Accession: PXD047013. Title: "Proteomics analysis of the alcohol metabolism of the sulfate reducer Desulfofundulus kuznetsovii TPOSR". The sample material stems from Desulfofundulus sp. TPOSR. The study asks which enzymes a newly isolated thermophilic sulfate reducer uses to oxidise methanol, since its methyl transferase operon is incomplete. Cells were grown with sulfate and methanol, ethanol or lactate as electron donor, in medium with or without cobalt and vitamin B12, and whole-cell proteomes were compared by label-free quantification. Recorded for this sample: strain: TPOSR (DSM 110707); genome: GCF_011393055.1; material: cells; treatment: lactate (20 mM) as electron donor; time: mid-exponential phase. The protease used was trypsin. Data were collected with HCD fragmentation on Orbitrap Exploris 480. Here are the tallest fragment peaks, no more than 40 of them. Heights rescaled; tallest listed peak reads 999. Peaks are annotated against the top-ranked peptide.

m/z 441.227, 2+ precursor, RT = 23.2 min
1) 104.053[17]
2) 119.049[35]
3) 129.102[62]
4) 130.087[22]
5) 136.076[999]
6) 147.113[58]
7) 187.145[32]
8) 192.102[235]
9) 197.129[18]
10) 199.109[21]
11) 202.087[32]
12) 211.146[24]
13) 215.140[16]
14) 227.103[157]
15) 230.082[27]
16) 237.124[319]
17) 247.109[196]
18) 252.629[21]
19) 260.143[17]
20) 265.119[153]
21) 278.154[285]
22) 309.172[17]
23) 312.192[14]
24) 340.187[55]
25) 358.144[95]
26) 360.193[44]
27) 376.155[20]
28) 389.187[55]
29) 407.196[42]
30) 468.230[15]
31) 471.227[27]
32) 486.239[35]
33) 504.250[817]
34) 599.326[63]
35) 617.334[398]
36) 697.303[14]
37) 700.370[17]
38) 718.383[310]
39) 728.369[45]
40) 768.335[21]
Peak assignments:
147.113  y1
278.154  y2
407.196  y3
504.250  y4
252.629  y4 2+
617.334  y5
309.172  y5 2+
718.383  y6
265.119  b2
129.102  y1-H2O
130.087  y1-NH3
260.143  y2-H2O
389.187  y3-H2O
486.239  y4-H2O
599.326  y5-H2O
700.370  y6-H2O
247.109  b2-H2O
360.193  b3-H2O
237.124  a2
187.145  internal TL-CO
197.129  internal TL-H2O
199.109  internal PE-CO
211.146  internal LP
215.140  internal TL
227.103  internal PE
312.192  internal TLP
340.187  internal LPE
358.144  internal PEM
471.227  internal LPEM
104.053  immonium M
136.076  immonium Y
Candidate: YTLPEMK
Estimated probability: 99%
Chemical formula: C40H64N8O12S
Explained intensity: 91%
Bonds covered: 6 of 6
Observed mass: 880.439 Da
Order taken from the database: none